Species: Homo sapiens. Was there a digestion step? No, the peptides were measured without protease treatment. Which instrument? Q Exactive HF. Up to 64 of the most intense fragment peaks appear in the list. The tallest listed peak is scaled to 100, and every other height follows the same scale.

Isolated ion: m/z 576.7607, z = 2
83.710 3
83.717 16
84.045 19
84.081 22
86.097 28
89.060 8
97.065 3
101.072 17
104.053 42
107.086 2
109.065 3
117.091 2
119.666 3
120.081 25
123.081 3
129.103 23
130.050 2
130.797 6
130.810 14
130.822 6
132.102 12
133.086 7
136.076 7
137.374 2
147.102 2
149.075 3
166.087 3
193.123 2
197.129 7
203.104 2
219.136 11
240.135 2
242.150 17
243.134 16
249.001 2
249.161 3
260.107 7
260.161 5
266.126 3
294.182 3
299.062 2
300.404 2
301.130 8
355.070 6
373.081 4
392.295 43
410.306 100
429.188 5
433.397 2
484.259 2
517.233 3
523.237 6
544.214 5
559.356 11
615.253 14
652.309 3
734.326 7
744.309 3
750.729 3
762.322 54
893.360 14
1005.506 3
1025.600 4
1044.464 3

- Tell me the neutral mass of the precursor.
  1151.507 Da, i.e. (m/z − 1.00728) × 2.

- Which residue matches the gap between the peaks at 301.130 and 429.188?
  The residue matching the gap of 128.058 is glutamine (Q), residue mass 128.059.

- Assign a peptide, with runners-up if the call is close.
  YHQDAFMQL (prob. 99%)

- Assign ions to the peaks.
  84.045 Q-NH3 immonium
86.097 L/I immonium
101.072 Q immonium
104.053 M immonium
120.081 F immonium
132.102 y1
136.076 Y immonium
242.150 y2-H2O
243.134 y2-NH3
260.161 y2
301.130 b2
429.188 b3
544.214 b4
615.253 b5
734.326 a6
744.309 b6-H2O
762.322 b6
893.360 b7

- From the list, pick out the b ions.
  b2, b3, b4, b5, b6 and b7.

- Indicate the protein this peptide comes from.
  Kelch repeat and BTB domain-containing protein 2 (KBTBD2, Q8IY47), residues 164 to 172.

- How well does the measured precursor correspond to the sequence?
  A theoretical m/z of 576.7608 puts the error at -0.1 ppm.

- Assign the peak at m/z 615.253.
  The peak at m/z 615.253 belongs to b5, i.e. the first 5 residues (YHQDA), charge 1+.